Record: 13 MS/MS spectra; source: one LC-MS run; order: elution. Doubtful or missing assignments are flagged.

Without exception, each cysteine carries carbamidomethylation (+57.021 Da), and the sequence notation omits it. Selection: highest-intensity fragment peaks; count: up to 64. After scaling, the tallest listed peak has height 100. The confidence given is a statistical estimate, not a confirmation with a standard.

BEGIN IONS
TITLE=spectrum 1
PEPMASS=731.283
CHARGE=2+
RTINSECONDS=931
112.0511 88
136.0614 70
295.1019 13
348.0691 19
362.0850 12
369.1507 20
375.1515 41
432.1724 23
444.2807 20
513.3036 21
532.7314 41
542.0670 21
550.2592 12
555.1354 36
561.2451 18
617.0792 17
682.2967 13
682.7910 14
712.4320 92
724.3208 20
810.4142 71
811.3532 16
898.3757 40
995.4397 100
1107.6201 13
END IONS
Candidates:
#1 GGAGGS(+79.97)PSSSSGSGSSR: highly likely
Modified residues: phosphorylation on S6
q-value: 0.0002
Neutral mass: 1460.551 Da
Order not shown by the fragments: G1-S6, G12-R17
Assigned peaks: 369.1507: b6-H3PO4, 532.7314: y12-H3PO4++, 550.2592: y6, 561.2451: y13-H3PO4++, 682.2967: precursor-H3PO4++, 724.3208: y8, 811.3532: y9, 898.3757: y10, 995.4397: y11

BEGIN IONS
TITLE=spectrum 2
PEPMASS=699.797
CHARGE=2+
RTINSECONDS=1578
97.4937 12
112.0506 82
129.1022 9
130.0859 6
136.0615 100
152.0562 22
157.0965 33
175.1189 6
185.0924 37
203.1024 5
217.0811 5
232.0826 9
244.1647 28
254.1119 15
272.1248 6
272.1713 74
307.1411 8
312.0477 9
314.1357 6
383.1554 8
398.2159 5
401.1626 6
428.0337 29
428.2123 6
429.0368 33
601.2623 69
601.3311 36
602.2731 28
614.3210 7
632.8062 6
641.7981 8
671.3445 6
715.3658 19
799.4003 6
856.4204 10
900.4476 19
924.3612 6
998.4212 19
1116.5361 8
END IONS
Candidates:
#1 SPSEGQTATTS(+79.97)PR: highly likely
#2 SPSEGQTAT(+79.97)TSPR: less likely
The doubt is over which residue is modified.
Modified residues: phosphorylation on S11
Neutral mass: 1397.579 Da
Order not shown by the fragments: S1-P2, G5-S11
Assigned peaks (best match): 157.0965: a2, 175.1189: y1, 185.0924: b2, 254.1119: b3-H2O, 272.1248: b3, 272.1713: y2, 314.1357: internal PSE, 383.1554: b4-H2O, 401.1626: b4, 614.3210: y6-H3PO4, 715.3658: y7-H3PO4, 900.4476: y9-H3PO4, 998.4212: y9, 1116.5361: y11-H3PO4

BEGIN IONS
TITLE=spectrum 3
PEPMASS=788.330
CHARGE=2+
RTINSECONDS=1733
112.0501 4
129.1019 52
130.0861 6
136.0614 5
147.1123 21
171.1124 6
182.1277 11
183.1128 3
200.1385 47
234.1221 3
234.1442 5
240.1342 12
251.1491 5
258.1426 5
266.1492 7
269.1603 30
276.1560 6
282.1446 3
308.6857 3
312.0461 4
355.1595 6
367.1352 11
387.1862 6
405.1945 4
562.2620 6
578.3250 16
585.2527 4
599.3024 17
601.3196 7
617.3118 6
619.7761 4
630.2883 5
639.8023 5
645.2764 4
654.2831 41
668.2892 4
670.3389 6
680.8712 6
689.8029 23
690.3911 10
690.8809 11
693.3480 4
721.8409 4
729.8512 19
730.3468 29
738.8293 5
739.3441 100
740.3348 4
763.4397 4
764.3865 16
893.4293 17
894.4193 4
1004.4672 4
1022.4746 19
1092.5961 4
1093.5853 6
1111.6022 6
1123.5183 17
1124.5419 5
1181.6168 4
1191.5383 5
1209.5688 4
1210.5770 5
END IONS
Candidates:
#1 VAS(+79.97)DTEEADRTSSK: almost certain
Modified residues: phosphorylation on S3
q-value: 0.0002
Neutral mass: 1574.645 Da
Order not shown by the fragments: V1-A2, R10-S12
Assigned peaks: 129.1019: y1-H2O, 130.0861: y1-NH3, 147.1123: y1, 171.1124: b2, 234.1442: y2, 240.1342: b3-H3PO4, 355.1595: b4-H3PO4, 405.1945: y4-NH3, 562.2620: y10++, 578.3250: y5, 585.2527: b6-H3PO4, 619.7761: y11++, 654.2831: y12-H3PO4++, 689.8029: y13-H3PO4++, 693.3480: y6, 739.3441: precursor-H3PO4++, 764.3865: y7, 893.4293: y8, 1004.4672: y9-H2O, 1022.4746: y9, 1123.5183: y10

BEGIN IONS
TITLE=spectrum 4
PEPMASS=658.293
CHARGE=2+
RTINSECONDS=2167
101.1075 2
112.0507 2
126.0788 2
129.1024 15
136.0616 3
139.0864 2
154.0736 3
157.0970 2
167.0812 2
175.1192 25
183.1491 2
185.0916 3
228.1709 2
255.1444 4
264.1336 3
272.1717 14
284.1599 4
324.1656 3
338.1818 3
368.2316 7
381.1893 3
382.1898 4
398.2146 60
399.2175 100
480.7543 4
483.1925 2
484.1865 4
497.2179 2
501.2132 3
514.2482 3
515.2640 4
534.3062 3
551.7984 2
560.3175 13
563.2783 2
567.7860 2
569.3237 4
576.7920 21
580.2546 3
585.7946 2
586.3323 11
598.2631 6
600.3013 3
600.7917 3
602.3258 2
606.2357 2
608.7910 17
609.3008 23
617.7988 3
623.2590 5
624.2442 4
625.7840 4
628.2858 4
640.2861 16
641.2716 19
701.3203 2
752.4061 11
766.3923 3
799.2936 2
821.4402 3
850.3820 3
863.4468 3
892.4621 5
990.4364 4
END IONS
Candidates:
#1 KVAS(+79.97)PS(+79.97)PQSVR: highly likely
Modified residues: phosphorylation on S4 and phosphorylation on S6
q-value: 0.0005
Neutral mass: 1314.571 Da
Order not shown by the fragments: K1-V2, A3-S4, P5-S6, P7-V10
Assigned peaks: 101.1075: a1, 175.1192: y1, 228.1709: b2, 368.2316: b4-H3PO4, 586.3323: y5, 609.3008: precursor-H3PO4++, 752.4061: y7-H3PO4, 850.3820: y7, 990.4364: y9-H3PO4

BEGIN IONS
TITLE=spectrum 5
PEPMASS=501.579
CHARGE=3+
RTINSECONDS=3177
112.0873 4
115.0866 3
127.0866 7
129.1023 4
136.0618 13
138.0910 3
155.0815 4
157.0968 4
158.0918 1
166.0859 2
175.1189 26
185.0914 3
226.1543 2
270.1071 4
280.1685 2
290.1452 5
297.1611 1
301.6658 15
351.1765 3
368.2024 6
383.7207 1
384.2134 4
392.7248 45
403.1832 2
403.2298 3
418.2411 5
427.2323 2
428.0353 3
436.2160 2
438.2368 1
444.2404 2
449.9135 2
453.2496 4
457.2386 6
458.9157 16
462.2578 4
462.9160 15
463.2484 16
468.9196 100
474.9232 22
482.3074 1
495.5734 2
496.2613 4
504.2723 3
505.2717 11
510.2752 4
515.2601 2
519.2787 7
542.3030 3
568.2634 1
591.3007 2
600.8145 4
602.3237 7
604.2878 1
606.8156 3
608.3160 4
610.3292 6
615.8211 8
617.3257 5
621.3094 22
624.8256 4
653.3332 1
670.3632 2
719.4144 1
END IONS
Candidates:
#1 GPGRPSS(+79.97)PQRLDR: highly likely
Modified residues: phosphorylation on S7
Neutral mass: 1501.715 Da
Order not shown by the fragments: G1-P2, G3-R4, P5-S7, P8-Q9
Assigned peaks: 112.0873: imm R-NH3, 127.0866: a2, 155.0815: b2, 157.0968: internal PS-CO, 158.0918: y1-NH3, 175.1189: y1, 185.0914: internal PS, 280.1685: y4++, 290.1452: y2, 351.1765: b4-NH3, 368.2024: b4, 383.7207: y6-H2O++, 384.2134: y6-NH3++, 392.7248: y6++, 403.2298: y3, 427.2323: y7-H3PO4++, 468.9196: precursor-H3PO4+++, 495.5734: precursor-H2O+++, 519.2787: y9-H3PO4++, 542.3030: y4-NH3, 568.2634: y9++, 610.3292: internal PQRLD, 615.8211: b12-H3PO4++, 621.3094: b7-H3PO4, 670.3632: y5-NH3

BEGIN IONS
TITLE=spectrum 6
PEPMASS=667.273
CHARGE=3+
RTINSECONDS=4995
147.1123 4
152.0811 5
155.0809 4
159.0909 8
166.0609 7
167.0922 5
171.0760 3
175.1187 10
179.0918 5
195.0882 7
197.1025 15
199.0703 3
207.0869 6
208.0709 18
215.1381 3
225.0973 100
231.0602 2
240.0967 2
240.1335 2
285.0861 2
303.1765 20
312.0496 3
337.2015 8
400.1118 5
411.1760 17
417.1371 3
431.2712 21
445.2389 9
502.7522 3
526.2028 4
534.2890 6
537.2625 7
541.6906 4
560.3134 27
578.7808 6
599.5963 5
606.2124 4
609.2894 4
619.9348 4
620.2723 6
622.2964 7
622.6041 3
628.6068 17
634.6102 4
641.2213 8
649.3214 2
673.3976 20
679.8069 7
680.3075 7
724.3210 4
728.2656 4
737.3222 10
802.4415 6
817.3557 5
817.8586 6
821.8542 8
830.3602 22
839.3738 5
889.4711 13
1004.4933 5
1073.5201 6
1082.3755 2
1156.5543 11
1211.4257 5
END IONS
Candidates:
#1 SHWDDSTS(+79.97)DSELEKGAR: almost certain
Modified residues: phosphorylation on S8
Neutral mass: 1998.797 Da
Order not shown by the fragments: S1-H2, D5-S6, T7-S8, G15-A16
Assigned peaks: 159.0909: imm W, 175.1187: y1, 197.1025: a2, 207.0869: b2-H2O, 225.0973: b2, 231.0602: internal DD, 303.1765: y3, 337.2015: y6++, 411.1760: b3, 417.1371: internal WDD, 431.2712: y4, 445.2389: y8++, 502.7522: y9++, 526.2028: b4, 537.2625: y10-H3PO4++, 560.3134: y5, 634.6102: precursor-H3PO4+++, 673.3976: y6, 728.2656: b6, 802.4415: y7, 839.3738: y15-H3PO4++, 889.4711: y8, 1004.4933: y9, 1073.5201: y10-H3PO4

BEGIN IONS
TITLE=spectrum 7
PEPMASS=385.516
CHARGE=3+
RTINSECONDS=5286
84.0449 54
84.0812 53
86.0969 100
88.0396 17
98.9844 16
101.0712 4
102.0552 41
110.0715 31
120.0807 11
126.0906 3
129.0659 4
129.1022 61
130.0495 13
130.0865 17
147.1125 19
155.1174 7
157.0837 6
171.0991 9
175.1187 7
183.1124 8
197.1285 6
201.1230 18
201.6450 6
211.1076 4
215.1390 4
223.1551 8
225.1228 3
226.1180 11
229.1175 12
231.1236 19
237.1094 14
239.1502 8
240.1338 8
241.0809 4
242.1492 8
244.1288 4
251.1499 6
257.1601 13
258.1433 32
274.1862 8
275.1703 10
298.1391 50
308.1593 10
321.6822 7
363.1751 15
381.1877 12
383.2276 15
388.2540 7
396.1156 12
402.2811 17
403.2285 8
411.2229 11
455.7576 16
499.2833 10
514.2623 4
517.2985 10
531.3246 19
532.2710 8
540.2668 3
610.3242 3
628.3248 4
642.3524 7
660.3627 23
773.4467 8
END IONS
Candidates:
#1 DLS(+79.97)LEEIQK: almost certain
Modified residues: phosphorylation on S3
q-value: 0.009
Neutral mass: 1153.526 Da
Order not shown by the fragments: D1-L2, L4-E5
Assigned peaks: 84.0449: imm E-H2O, 84.0812: imm K-NH3, 86.0969: imm L/I, 88.0396: a1, 101.0712: imm Q, 102.0552: imm E, 129.1022: y1-H2O, 130.0865: y1-NH3, 147.1125: y1, 201.1230: a2, 211.1076: b2-H2O, 229.1175: b2, 257.1601: y2-H2O, 258.1433: y2-NH3, 275.1703: y2, 298.1391: b3-H3PO4, 388.2540: y3, 396.1156: b3, 411.2229: b4-H3PO4, 499.2833: y4-H2O, 517.2985: y4, 540.2668: b5-H3PO4, 628.3248: y5-H2O
Likely also present: DKHIEEVRK (3+), giving 244.1288: b2, 381.1877: b3, 402.2811: y3, 531.3246: y4, 660.3627: y5, 773.4467: y6

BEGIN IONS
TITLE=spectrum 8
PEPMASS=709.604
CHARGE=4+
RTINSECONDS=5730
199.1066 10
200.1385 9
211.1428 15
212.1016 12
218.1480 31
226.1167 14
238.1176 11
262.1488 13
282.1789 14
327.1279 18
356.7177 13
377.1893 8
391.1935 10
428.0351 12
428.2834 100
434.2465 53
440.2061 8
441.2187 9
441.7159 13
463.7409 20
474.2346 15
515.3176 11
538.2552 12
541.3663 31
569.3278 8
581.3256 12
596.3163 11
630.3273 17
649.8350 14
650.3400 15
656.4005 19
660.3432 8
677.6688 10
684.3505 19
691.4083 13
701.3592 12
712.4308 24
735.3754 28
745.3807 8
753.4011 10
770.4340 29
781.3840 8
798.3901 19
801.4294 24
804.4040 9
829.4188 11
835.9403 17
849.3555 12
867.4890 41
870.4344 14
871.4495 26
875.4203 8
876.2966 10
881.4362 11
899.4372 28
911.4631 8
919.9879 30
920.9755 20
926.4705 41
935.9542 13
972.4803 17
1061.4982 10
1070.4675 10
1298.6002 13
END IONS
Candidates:
#1 TPEKLDNTPAS(+79.97)PPRSPAEPNDIPIAK: highly likely
Modified residues: phosphorylation on S11
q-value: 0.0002
Neutral mass: 2834.387 Da
Order not shown by the fragments: T1-P2, E3-L5, P9-S11, P12-E18, N20-D21, P23-I24, A25-K26
Assigned peaks: 199.1066: b2, 200.1385: y2-H2O, 211.1428: internal IP, 212.1016: internal PN, 218.1480: y2, 282.1789: internal PIA, 327.1279: internal PND, 428.2834: y4, 434.2465: y8++, 441.2187: b8-H2O++, 541.3663: y5, 569.3278: b5, 684.3505: b6, 753.4011: y7-NH3, 770.4340: y7, 798.3901: b7, 801.4294: y15++, 835.9403: y16-H3PO4++, 867.4890: y8, 871.4495: a8, 881.4362: b8-H2O, 899.4372: b8, 919.9879: y18-H3PO4++, 935.9542: b18-H3PO4++

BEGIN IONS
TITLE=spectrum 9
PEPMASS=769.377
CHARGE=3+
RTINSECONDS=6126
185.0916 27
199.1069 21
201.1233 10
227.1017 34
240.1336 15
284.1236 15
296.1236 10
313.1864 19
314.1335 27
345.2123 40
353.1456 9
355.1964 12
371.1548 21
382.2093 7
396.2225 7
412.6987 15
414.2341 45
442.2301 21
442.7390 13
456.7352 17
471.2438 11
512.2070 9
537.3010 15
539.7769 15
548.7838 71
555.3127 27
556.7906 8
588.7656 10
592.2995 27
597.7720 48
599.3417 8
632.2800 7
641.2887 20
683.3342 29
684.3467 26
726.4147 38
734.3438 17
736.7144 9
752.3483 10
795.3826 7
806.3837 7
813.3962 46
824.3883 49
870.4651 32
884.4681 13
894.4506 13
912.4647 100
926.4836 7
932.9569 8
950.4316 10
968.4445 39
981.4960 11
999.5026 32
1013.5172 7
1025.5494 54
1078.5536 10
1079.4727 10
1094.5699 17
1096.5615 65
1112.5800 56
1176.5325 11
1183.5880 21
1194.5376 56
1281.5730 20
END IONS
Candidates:
#1 SPEKIEEVLSPEGSPSKS(+79.97)PTK: highly likely
Modified residues: phosphorylation on S18
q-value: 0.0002
Neutral mass: 2305.109 Da
Order not shown by the fragments: S1-P2, P11-E12, G13-S14, P15-K17, P19-K21
Assigned peaks: 185.0916: b2, 199.1069: internal PT, 201.1233: internal LS, 227.1017: internal PE, 284.1236: internal PEG, 296.1236: b3-H2O, 313.1864: internal PSK, 314.1335: b3, 345.2123: y3, 355.1964: internal PEK, 371.1548: internal SPEG, 412.6987: y7++, 414.2341: y4-H3PO4, 442.2301: b4, 456.7352: b8++, 471.2438: internal IEEV, 512.2070: y4, 537.3010: b5-H2O, 548.7838: y11-H3PO4++, 555.3127: b5, 556.7906: b10++, 588.7656: y11-H2O++, 592.2995: y12-H3PO4++, 597.7720: y11++, 632.2800: y12-H2O++, 641.2887: y12++, 726.4147: y7-H3PO4, 736.7144: precursor-H3PO4+++, 795.3826: b7-H2O, 806.3837: y7-H2O, 813.3962: b7, 824.3883: y7, 870.4651: y9-H3PO4, 884.4681: a8, 894.4506: b8-H2O, 912.4647: b8, 932.9569: y17++, 950.4316: y9-H2O, 968.4445: y9, 999.5026: y10-H3PO4, 1025.5494: b9, 1079.4727: y10-H2O, 1094.5699: b10-H2O, 1096.5615: y11-H3PO4, 1112.5800: b10, 1176.5325: y11-H2O, 1183.5880: y12-H3PO4, 1194.5376: y11, 1281.5730: y12

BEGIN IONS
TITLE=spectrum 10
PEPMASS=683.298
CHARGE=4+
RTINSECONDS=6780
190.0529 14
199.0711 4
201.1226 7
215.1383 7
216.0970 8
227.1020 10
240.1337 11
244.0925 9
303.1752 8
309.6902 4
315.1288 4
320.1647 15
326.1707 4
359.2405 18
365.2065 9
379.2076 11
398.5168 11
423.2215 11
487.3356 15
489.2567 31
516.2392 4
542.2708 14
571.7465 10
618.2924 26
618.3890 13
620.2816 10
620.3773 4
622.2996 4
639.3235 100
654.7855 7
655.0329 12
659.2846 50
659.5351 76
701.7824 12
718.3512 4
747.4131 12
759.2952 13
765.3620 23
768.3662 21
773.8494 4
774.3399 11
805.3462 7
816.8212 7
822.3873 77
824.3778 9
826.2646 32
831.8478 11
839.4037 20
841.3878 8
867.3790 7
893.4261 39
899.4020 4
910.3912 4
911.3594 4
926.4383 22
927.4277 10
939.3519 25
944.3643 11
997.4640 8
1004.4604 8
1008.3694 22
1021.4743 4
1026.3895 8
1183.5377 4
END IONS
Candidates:
#1 EKTAACHTSSS(+79.97)PPIDAASAEPYGFR: about even
#2 EKTAACHTS(+79.97)SSPPIDAASAEPYGFR: less likely
#3 EKTAACHTSS(+79.97)SPPIDAASAEPYGFR: less likely
The doubt is over which residue is modified.
Neutral mass: 2729.163 Da
Assigned peaks (best match): 240.1337: b2-H2O, 320.1647: y5++, 326.1707: internal PID, 379.2076: y3, 423.2215: internal PPID, 542.2708: y4, 571.7465: b11-H3PO4++, 622.2996: y5-NH3, 639.3235: y5, 768.3662: y6, 831.8478: b15++, 839.4037: y7, 899.4020: b8, 926.4383: y8, 997.4640: y9, 1183.5377: y11

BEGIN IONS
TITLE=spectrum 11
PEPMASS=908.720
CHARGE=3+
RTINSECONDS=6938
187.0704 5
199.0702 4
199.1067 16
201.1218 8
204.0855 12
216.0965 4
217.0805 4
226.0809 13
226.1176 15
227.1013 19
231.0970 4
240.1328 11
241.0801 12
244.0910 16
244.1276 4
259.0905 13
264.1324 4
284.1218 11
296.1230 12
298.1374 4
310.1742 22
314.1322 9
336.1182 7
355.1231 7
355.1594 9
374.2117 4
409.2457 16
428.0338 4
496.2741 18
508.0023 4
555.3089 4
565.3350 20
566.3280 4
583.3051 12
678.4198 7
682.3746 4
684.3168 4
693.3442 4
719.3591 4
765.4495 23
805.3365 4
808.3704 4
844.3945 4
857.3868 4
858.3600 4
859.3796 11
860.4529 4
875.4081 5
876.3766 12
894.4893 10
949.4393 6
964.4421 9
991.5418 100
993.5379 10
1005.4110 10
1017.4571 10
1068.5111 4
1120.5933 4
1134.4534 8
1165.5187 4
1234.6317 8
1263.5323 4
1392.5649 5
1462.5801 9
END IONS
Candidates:
#1 AAYGDLS(+79.97)SEEEEENEPESLGVVYK: about even
#2 AAYGDLSS(+79.97)EEEEENEPESLGVVYK: about even
The doubt is over which residue is modified.
Neutral mass: 2723.138 Da
Assigned peaks (best match): 199.0702: internal SE-H2O, 199.1067: internal EP-CO, 201.1218: internal SL, 216.0965: internal EN-CO, 217.0805: internal SE, 226.0809: internal EN-H2O, 227.1013: internal EP, 231.0970: internal EE-CO, 241.0801: internal EE-H2O, 244.0910: internal EN, 259.0905: internal EE, 296.1230: internal PES-H2O, 310.1742: y2, 314.1322: internal PES, 336.1182: internal YGD, 409.2457: y3, 496.2741: y9++, 565.3350: y5, 583.3051: internal PESLGV, 678.4198: y6, 765.4495: y7, 876.3766: b9-H3PO4, 894.4893: y8, 991.5418: y9, 1005.4110: b10-H3PO4, 1120.5933: y10, 1134.4534: b11-H3PO4, 1234.6317: y11, 1392.5649: b13-H3PO4

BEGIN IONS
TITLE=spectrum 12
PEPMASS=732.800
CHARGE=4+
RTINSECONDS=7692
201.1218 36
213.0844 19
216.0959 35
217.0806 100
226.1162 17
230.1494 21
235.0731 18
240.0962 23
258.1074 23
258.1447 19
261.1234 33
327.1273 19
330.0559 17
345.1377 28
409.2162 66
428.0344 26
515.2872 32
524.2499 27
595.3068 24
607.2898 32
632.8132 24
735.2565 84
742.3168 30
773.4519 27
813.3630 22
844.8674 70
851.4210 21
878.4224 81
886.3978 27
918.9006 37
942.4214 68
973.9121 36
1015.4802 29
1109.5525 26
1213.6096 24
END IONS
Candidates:
#1 SEQSSM(+15.99)SIEFGQES(+79.97)PEHSLAM(+15.99)DFSR: highly likely
Modified residues: oxidation on M6, phosphorylation on S14 and oxidation on M21
Neutral mass: 2927.171 Da
Order not shown by the fragments: S1-E2, S4-H17, S18-L19, A20-M21, F23-R25
Assigned peaks: 201.1218: internal SI, 216.0959: internal QS, 217.0806: b2, 235.0731: internal SM(+15.99), 240.0962: internal EQ-H2O, 258.1074: internal EQ, 327.1273: b3-H2O, 345.1377: b3, 409.2162: y3, 524.2499: y4, 735.2565: b7-H2O, 742.3168: y6, 844.8674: y15-H3PO4++, 942.4214: y8

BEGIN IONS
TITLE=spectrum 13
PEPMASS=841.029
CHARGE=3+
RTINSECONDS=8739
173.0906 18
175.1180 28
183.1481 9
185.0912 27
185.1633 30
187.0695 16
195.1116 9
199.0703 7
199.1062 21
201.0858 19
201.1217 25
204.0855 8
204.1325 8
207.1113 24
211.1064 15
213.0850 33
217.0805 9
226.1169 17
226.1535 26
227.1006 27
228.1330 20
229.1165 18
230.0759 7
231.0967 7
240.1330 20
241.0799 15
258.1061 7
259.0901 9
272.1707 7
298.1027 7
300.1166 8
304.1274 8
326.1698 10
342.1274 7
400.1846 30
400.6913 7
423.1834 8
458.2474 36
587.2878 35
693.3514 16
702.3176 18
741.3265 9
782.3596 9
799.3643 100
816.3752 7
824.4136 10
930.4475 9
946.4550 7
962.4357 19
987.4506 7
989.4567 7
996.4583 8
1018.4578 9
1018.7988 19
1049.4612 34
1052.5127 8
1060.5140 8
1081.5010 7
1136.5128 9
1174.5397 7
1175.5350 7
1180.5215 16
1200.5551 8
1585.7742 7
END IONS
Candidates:
#1 S(+79.97)FSVERELQDNSSYPDEPWR: about even
#2 SFS(+79.97)VERELQDNSSYPDEPWR: about even
The doubt is over which residue is modified.
Neutral mass: 2520.065 Da
Assigned peaks (best match): 175.1180: y1, 304.1274: b3-H3PO4, 342.1274: internal PDE, 400.1846: y6++, 458.2474: y3, 587.2878: y4, 702.3176: y5, 799.3643: y6, 930.4475: b8-H3PO4, 962.4357: y7, 1049.4612: y8, 1136.5128: y9

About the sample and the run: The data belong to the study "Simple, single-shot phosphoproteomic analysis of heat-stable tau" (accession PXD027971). Species listed for the study: Macaca mulatta and Rattus norvegicus. Recorded for this sample: material: dorsolateral prefrontal cortex; time: 15.5 years of age; age group: young; extract: heat-stable fraction, TiO2 phosphopeptide enrichment. Cleavage enzyme: trypsin. The instrument in this experiment was Q Exactive.